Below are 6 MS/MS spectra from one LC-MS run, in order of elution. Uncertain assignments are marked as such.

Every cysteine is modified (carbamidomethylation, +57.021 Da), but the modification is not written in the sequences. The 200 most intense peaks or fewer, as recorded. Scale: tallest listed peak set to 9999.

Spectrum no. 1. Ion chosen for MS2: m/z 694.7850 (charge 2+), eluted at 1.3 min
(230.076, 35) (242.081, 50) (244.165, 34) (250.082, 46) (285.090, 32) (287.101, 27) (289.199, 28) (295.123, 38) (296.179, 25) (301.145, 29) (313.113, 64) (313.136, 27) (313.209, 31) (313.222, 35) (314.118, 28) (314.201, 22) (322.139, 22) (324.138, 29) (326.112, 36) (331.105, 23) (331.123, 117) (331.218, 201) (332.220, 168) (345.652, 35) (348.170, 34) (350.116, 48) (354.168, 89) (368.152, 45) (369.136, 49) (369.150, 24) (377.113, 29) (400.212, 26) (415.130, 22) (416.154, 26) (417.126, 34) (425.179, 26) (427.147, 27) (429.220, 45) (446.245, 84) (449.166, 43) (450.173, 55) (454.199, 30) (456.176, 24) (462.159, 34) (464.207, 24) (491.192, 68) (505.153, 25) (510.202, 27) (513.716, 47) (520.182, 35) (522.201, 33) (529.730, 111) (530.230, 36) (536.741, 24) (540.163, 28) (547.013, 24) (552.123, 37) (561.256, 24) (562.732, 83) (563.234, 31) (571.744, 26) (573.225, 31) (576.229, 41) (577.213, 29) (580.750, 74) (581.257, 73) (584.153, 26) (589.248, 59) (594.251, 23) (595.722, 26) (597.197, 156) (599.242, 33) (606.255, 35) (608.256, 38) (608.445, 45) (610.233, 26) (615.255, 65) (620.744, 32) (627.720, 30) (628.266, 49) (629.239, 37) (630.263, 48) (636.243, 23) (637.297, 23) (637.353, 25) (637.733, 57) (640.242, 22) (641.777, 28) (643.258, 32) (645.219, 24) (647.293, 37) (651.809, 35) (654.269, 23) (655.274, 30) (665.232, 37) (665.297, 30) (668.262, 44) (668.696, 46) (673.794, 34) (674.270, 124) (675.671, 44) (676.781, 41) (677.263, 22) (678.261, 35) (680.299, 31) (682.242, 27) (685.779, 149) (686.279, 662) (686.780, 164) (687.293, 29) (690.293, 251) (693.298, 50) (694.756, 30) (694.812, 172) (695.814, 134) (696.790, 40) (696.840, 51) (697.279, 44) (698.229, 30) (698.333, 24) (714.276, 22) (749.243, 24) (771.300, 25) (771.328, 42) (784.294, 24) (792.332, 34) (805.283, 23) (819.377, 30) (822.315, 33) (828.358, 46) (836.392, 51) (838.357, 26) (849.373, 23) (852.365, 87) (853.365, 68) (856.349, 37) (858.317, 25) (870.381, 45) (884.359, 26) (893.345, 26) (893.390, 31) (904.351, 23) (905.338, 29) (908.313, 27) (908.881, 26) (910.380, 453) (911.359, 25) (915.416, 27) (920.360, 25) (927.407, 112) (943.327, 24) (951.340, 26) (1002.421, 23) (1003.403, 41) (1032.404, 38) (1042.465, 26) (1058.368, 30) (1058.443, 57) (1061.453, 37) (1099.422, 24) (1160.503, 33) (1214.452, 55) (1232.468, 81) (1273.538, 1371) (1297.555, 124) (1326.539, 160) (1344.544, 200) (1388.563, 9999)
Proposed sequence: DNTMGYTCDRR
Certainty: highly likely, 90%
Mods: only the fixed ones
Precursor mass error: -3.9 ppm
Bond coverage: 9 of 10
Observed mass: 1387.555 Da
Annotated peaks:
331.218  y2
446.245  y3
354.168  y5²⁺
870.381  y6
927.407  y7
464.207  y7²⁺
1058.443  y8
529.730  y8²⁺
1273.538  y10
230.076  b2
331.123  b3
462.159  b4
682.242  b6
943.327  b8
1214.452  b10
313.209  y2-H2O
429.220  y3-NH3
589.248  y4-NH3
690.293  y5-NH3
345.652  y5-NH3²⁺
852.365  y6-H2O
910.380  y7-NH3
571.744  y9-NH3²⁺
628.266  y10-H2O²⁺
313.113  b3-H2O
685.779  precursor-H2O²⁺
686.279  precursor-NH3²⁺
1388.563  precursor
322.139  internal GYT
377.113  internal TCD
530.230  y8²⁺+i
686.780  precursor-NH3²⁺+i
853.365  y6-H2O+i

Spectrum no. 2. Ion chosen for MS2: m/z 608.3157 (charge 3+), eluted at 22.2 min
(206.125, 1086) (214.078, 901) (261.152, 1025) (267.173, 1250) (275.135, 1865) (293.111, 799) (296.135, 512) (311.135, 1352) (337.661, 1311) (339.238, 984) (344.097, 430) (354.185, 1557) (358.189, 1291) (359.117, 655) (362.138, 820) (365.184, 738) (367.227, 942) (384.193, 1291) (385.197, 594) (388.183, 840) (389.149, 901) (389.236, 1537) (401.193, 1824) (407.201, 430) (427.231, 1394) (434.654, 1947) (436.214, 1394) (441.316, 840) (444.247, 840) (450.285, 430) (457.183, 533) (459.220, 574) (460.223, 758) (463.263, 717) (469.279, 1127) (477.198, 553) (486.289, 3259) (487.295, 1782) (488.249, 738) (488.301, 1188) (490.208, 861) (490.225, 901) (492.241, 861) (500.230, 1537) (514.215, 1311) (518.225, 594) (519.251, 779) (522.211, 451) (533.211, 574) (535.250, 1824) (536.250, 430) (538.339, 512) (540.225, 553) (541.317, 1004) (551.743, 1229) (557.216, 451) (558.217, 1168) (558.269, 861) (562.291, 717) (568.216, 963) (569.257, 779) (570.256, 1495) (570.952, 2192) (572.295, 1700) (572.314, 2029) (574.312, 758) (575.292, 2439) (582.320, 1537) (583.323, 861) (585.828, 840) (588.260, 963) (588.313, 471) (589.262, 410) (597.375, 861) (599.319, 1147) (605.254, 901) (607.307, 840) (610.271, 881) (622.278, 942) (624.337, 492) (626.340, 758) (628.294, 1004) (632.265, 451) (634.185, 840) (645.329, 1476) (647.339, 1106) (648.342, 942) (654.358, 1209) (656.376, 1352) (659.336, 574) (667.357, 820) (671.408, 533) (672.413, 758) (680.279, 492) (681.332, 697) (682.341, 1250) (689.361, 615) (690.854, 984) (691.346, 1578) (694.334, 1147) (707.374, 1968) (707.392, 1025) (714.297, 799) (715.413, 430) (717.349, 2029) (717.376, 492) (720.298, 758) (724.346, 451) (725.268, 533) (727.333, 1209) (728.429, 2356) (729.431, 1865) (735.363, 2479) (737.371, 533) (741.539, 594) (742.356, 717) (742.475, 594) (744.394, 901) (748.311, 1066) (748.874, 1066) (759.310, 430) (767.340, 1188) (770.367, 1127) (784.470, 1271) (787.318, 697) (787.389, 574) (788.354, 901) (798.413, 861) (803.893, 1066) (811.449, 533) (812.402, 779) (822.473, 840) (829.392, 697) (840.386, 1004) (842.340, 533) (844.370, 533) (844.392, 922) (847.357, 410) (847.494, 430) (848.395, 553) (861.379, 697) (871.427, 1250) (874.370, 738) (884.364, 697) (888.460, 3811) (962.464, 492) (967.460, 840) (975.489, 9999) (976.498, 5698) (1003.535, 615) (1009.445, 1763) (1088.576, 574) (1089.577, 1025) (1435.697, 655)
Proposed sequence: ISKDQYISCGGKPLEK
Certainty: almost certain, 99%
Mods: only the fixed ones
Precursor mass error: -2.3 ppm
Bond coverage: 9 of 15
Observed mass: 1821.925 Da
Annotated peaks:
389.236  y3
486.289  y4
671.408  y6
728.429  y7
888.460  y8
975.489  y9
488.249  y9²⁺
1088.576  y10
444.247  b4
572.295  b5
735.363  b6
871.427  y8-NH3
436.214  y8-NH3²⁺
717.349  b6-H2O
707.374  a6
339.238  internal KPL
459.220  internal SKDQ
492.241  internal QYIS
535.250  internal KDQY
487.295  y4+i
488.301  y4+2i
536.250  internal KDQY+i
729.431  y7+i
976.498  y9+i

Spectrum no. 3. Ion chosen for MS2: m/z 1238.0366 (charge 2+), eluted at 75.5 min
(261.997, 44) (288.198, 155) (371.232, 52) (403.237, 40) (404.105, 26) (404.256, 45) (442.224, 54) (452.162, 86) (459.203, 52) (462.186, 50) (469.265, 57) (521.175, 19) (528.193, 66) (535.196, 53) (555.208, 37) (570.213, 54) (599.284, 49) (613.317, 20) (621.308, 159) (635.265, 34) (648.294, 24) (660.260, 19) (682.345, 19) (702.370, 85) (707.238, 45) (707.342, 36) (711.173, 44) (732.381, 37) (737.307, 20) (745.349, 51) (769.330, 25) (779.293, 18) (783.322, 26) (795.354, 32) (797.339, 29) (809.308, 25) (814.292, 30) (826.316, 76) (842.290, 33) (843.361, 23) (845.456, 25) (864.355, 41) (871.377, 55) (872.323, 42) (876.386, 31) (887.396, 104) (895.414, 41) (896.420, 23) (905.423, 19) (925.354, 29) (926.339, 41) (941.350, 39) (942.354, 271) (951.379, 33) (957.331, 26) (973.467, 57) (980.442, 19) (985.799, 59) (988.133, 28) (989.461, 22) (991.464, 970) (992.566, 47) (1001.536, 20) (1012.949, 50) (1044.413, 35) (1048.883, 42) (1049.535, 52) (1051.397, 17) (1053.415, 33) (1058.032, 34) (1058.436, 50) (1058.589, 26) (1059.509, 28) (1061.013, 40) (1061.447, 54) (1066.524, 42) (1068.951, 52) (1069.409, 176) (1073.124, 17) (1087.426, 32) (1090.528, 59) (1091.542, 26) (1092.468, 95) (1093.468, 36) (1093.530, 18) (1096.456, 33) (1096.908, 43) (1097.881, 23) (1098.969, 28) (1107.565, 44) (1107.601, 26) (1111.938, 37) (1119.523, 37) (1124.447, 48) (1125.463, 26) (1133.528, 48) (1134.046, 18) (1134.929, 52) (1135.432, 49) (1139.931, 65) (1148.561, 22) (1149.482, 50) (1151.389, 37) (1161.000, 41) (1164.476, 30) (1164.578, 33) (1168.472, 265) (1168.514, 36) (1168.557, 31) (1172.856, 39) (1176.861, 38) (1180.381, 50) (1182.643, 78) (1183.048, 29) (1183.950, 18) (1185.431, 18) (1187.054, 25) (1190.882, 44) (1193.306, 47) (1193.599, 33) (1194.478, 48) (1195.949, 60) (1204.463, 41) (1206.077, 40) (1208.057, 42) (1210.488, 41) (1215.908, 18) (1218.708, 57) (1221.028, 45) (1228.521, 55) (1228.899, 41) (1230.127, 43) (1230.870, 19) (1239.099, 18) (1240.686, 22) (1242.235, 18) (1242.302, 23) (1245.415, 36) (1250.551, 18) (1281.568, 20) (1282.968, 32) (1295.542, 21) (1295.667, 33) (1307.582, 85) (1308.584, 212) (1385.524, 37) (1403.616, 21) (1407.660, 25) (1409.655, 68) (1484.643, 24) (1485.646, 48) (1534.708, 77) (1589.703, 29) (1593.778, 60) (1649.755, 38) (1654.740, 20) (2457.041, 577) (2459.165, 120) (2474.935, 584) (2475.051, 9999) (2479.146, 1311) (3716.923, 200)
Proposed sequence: YQCTCLDGAVGCVPLCSMDIR
Certainty: highly likely, 90%
Mods: only the fixed ones
Precursor mass error: +2.7 ppm
Bond coverage: 11 of 20
Observed mass: 2474.059 Da
Annotated peaks:
288.198  y2
621.308  y5
991.464  y8
1090.528  y9
1250.551  y10
1307.582  y11
1534.708  y14
1649.755  y15
1092.468  y19²⁺
452.162  b3
826.316  b6
941.350  b7
1069.409  b9
1168.472  b10
1385.524  b12
876.386  y7-H2O
973.467  y8-H2O
535.196  b4-H2O
809.308  b6-NH3
1051.397  b9-H2O
2475.051  precursor

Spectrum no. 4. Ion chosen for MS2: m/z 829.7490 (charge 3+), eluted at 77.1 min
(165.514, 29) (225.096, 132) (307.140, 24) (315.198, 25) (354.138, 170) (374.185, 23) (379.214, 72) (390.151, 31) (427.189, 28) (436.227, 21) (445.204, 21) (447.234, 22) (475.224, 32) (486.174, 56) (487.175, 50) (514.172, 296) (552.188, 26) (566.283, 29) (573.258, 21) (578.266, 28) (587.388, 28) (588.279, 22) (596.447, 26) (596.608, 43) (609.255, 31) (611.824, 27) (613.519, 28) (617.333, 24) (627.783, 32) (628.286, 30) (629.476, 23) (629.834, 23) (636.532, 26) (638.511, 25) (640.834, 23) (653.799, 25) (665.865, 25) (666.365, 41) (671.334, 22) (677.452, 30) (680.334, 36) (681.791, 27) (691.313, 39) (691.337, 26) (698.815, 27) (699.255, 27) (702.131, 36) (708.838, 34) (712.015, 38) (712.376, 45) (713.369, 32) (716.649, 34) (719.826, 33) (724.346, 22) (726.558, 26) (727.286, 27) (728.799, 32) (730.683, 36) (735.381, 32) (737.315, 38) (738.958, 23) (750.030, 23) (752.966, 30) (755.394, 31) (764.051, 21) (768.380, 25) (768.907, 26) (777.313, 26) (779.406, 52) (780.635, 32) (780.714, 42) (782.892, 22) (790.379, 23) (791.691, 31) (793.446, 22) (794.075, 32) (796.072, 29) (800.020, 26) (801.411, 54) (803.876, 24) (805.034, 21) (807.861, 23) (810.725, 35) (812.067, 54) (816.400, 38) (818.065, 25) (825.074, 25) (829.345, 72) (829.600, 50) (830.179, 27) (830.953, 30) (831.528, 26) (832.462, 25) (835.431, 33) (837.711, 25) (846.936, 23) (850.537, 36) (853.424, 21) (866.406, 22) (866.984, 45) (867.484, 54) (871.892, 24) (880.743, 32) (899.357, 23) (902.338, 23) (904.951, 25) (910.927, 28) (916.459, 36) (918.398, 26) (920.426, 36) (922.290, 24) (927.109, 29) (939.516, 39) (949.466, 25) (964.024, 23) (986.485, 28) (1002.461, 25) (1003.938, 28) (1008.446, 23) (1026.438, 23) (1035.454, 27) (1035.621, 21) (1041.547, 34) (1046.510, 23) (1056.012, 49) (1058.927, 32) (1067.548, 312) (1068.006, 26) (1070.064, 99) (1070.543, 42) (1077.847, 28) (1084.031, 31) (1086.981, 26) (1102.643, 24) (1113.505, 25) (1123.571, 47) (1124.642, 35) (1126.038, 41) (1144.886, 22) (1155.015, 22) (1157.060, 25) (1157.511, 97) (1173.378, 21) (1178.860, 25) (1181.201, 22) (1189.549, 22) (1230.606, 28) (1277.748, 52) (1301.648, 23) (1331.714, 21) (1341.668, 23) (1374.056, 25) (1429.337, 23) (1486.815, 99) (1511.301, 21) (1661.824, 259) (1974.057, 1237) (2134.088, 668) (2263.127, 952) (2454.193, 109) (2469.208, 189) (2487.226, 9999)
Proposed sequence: SHECPSGFVRPPLIMVSVDGFR
Certainty: about even, 60%
Next best: other (about even, 40%)
Observed mass: 2486.225 Da
Annotated peaks:
680.334  y6
779.406  y7
617.333  y11²⁺
665.865  y12²⁺
1486.815  y13
793.446  y14²⁺
866.984  y15²⁺
1974.057  y18
2134.088  y19
1067.548  y19²⁺
2263.127  y20
225.096  b2
354.138  b3
514.172  b4
902.338  b8
1157.511  b10
627.783  b11²⁺
1157.060  b21²⁺
724.346  b13-NH3²⁺
1046.510  b19-NH3²⁺
486.174  a4
2487.226  precursor
628.286  b11²⁺+i
867.484  y15²⁺+i

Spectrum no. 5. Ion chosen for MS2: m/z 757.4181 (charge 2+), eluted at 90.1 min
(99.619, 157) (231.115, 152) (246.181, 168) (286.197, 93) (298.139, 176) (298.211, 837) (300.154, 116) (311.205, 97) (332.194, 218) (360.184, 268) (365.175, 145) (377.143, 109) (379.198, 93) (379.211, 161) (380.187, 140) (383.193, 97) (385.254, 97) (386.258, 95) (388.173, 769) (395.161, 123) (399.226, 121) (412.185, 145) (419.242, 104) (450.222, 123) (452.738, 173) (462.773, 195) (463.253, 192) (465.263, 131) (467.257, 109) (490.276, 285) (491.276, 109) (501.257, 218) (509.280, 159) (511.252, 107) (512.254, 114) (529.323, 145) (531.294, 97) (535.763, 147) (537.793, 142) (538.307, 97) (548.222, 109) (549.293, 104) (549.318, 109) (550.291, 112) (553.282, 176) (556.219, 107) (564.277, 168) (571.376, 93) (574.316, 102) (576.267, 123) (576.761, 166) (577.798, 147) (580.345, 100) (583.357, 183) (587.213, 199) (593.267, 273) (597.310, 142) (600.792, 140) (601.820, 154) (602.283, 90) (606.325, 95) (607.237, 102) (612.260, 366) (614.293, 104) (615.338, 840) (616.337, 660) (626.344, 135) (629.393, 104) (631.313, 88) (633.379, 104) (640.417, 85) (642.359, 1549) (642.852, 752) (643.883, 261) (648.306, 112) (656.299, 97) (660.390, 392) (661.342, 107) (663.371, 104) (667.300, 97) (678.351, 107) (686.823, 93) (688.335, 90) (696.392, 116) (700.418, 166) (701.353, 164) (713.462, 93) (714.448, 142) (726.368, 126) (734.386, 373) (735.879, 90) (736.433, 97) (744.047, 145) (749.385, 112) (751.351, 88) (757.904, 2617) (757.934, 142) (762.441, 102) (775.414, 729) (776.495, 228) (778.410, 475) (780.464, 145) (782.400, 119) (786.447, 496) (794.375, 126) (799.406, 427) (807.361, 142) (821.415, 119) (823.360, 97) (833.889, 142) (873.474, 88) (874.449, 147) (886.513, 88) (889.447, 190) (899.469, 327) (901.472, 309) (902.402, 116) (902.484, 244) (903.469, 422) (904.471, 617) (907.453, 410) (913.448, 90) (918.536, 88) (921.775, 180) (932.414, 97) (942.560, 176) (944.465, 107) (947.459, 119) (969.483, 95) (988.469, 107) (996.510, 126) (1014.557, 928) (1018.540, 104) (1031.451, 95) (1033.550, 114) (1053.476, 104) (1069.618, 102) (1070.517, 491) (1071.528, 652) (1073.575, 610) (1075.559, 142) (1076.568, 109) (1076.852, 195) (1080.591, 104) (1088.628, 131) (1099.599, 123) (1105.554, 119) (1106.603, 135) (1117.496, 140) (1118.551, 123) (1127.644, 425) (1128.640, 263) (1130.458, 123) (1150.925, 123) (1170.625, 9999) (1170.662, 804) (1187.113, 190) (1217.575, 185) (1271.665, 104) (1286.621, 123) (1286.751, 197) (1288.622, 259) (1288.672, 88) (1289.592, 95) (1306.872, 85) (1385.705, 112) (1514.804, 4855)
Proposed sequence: MVIPGLQDAVALMR
Certainty: almost certain, 99%
Mods: none
Precursor mass error: +4.0 ppm
Bond coverage: 8 of 13
Observed mass: 1512.822 Da
Annotated peaks:
419.242  y3
490.276  y4
660.390  y6
775.414  y7
903.469  y8
1073.575  y10
1170.625  y11
642.359  y12²⁺
231.115  b2
511.252  internal PGLQD
491.276  y4+i
Likely co-fragmented peptide: LLAFYETISQAMK, 2+, precursor 757.90. Ions: b3 298.211, y5 564.277, y7 778.410, y8 907.453, y9 1070.517, y10 1217.575, y11 1288.622

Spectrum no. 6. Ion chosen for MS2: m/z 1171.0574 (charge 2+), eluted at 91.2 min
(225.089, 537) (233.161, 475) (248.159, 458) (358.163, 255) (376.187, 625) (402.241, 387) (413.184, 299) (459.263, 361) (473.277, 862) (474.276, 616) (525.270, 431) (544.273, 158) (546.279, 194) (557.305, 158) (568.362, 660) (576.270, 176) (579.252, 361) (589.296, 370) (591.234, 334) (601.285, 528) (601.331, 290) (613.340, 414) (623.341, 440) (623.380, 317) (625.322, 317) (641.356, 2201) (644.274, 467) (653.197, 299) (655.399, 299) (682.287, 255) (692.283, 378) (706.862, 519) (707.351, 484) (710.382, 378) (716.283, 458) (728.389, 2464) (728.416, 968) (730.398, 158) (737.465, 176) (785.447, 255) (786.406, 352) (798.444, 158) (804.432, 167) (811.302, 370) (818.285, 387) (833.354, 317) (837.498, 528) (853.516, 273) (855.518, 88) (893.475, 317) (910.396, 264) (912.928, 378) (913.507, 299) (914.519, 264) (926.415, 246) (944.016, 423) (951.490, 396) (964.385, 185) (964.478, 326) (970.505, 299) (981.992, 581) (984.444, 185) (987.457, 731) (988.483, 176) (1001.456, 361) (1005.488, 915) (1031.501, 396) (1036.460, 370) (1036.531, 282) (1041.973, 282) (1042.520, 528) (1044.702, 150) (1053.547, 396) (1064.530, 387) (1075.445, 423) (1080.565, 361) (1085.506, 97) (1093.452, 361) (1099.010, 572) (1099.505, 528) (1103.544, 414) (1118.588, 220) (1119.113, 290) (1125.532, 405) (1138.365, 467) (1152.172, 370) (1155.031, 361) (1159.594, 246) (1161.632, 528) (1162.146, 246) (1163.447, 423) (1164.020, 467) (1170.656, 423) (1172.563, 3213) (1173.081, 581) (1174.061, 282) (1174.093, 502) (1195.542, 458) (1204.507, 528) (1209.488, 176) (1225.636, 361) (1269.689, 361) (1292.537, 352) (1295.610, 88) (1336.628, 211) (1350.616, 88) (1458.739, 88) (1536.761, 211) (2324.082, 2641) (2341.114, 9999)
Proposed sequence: FIDVNTLCEMLNYSPAPASAK
Certainty: highly likely, 90%
Mods: only the fixed ones
Precursor mass error: -5.4 ppm
Bond coverage: 8 of 20
Observed mass: 2340.100 Da
Annotated peaks:
473.277  y5
641.356  y7
728.389  y8
1005.488  y10
1118.588  y11
625.322  y12²⁺
376.187  b3
589.296  b5
1336.628  b11
623.341  y7-H2O
710.382  y8-H2O
988.483  y10-NH3
786.406  b7-NH3
233.161  a2
2341.114  precursor

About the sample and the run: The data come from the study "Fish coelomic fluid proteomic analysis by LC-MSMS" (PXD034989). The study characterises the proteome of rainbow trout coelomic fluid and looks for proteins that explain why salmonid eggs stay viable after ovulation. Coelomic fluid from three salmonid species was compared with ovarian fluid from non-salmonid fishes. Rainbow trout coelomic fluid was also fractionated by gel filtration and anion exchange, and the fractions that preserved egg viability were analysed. The proteins underwent trypsin digestion. The instrument was timsTOF Pro.